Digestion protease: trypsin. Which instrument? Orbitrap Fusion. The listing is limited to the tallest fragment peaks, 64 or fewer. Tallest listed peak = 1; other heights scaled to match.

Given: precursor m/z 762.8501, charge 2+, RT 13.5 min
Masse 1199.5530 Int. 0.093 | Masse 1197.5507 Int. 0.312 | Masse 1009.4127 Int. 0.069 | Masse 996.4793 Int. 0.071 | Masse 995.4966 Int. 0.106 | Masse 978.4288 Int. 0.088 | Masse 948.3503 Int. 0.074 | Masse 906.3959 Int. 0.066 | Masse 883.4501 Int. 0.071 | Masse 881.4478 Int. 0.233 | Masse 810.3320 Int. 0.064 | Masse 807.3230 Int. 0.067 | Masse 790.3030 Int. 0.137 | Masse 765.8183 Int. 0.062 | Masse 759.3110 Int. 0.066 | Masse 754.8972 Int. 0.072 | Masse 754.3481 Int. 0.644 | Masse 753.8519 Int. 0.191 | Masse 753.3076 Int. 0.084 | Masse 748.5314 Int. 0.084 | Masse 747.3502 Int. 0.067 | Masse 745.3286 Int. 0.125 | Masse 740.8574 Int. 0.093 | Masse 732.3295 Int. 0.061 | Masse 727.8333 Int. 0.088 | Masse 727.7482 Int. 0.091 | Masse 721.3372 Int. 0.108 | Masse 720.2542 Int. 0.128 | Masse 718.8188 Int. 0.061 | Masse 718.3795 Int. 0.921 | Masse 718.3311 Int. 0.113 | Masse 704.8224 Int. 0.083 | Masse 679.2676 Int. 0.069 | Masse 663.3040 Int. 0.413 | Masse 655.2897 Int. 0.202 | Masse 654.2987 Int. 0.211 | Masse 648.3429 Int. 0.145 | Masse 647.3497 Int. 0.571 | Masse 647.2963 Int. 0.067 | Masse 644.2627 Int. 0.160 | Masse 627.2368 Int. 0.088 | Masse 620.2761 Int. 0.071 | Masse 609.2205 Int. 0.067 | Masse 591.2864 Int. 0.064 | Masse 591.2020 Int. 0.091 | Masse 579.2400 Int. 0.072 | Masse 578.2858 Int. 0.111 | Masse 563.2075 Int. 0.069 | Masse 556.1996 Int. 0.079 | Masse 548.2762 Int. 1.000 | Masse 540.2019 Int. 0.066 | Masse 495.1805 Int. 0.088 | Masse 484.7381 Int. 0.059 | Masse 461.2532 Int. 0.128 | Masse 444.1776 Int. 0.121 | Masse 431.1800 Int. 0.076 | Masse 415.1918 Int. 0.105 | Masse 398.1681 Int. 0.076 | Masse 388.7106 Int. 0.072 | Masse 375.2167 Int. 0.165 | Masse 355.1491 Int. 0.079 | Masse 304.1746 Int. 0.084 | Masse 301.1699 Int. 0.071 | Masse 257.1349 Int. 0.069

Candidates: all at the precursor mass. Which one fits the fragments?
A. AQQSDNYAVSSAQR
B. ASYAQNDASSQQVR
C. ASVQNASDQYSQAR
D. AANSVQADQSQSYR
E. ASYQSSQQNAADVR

A; AQQSDNYAVSSAQR. The b and y ions that match come to 11 for A, 0 for B, 1 for C, 1 for D and 0 for E.

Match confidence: 0.99
Peaks accounted for: {"b4-NH3": 398.1681, "b4": 415.1918, "y4": 461.2532, "y5": 548.2762, "b6-NH3": 627.2368, "b6": 644.2627, "y6": 647.3497, "y12-H2O 2+": 654.2987, "y12 2+": 663.3040, "y13-H2O 2+": 718.3311, "y7": 718.3795, "y13-NH3 2+": 718.8188, "p-H2O 2+": 753.8519, "p-NH3 2+": 754.3481, "b7-NH3": 790.3030, "b7": 807.3230, "y8": 881.4478, "y9": 995.4966, "y11": 1197.5507}